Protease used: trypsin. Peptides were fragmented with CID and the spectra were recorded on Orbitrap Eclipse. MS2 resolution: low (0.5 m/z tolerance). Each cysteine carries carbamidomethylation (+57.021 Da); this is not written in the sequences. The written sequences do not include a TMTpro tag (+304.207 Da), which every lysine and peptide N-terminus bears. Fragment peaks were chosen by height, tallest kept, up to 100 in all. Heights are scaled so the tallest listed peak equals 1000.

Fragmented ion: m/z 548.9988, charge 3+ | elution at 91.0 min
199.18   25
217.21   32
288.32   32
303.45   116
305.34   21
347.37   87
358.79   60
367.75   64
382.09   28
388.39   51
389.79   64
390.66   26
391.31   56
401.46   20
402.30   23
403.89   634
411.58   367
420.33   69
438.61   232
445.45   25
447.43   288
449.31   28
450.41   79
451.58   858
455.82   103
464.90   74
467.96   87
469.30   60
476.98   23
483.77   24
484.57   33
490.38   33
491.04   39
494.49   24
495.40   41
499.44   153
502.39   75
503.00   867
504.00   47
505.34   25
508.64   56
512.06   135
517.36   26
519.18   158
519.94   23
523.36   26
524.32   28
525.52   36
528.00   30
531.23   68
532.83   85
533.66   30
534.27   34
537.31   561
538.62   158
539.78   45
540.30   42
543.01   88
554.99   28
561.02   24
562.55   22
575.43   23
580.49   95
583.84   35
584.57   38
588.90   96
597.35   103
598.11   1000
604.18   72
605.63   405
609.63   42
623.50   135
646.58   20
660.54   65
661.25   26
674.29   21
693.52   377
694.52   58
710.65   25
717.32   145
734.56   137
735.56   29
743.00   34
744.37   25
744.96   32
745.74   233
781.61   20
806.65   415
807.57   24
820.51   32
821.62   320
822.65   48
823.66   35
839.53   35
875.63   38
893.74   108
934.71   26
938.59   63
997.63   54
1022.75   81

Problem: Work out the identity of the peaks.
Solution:
b(8)^2 598.11
b(6)-18^2 503.00
y(1) 451.58
b(4)^2 403.89
b(4) 806.65
b(3) 693.52
b(5)^2 447.43
b(5)-18^2 438.61
b(7)-18^2 538.62
y(4)-18 734.56
b(6)^2 512.06
y(3) 623.50
b(5) 893.74
y(8)^2 597.35
b(2) 580.49
y(6)-18^2 467.96
b(3)^2 347.37
b(6) 1022.75
y(5)^2 420.33
b(3) isotope 694.52
y(5) 839.53
b(4) isotope 807.57

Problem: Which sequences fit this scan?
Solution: FQIISEATK
Match probability: 0.99

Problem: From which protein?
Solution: Neutral alpha-glucosidase C (Ganc, Q8BVW0), residues 59 to 67.